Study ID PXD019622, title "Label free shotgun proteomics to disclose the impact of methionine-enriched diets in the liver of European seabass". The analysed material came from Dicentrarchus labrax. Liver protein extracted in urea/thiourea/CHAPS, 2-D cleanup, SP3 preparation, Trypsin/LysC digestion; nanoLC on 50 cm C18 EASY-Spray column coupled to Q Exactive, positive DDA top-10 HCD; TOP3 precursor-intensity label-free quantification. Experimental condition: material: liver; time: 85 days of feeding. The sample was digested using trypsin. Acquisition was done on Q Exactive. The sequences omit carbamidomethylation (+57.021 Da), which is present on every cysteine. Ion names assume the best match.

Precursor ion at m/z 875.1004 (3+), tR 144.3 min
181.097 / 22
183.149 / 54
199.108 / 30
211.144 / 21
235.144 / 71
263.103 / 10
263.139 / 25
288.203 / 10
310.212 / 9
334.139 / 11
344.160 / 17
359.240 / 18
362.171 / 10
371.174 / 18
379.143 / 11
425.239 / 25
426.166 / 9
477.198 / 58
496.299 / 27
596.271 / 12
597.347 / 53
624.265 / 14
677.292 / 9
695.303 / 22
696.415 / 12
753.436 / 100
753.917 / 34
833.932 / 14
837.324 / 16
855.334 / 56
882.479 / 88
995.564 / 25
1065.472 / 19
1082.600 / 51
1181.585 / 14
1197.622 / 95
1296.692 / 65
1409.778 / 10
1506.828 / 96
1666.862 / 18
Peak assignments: 288.20 (y2); 359.24 (y3); 496.30 (y4); 597.35 (y5); 696.42 (y6); 753.44 (y7); 882.48 (y8); 995.56 (y9); 1082.60 (y10); 1197.62 (y11); 1296.69 (y12); 1409.78 (y13); 1506.83 (y14); 753.92 (y14^2+); 1666.86 (y15); 833.93 (y15^2+); 263.14 (b2); 235.14 (a2); 181.10 (int(PT-H2O)); 183.15 (int(PI-CO)); 199.11 (int(PT)); 211.14 (int(PI)); 263.10 (int(DF)); 310.21 (int(PIV)); 334.14 (int(DFA)); 344.16 (int(YPT-H2O)); 362.17 (int(YPT)); 371.17 (int(CPI)); 379.14 (int(FAC)); 425.24 (int(PIVD)); 426.17 (int(YDF)); 477.20 (int(PTYD)); 624.27 (int(PTYDF)); 695.30 (int(PTYDFA))
Match: VYPTYDFACPIVDSLEGVTHALR 0.99
Intensity explained: 90%; Bonds covered: 15 of 22; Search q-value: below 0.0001; Protein match: Bifunctional glutamate/proline--tRNA ligase (eprs1, A0A8C4NRT5); Order taken from the database: V1-Y2, P3-A8, L22-R23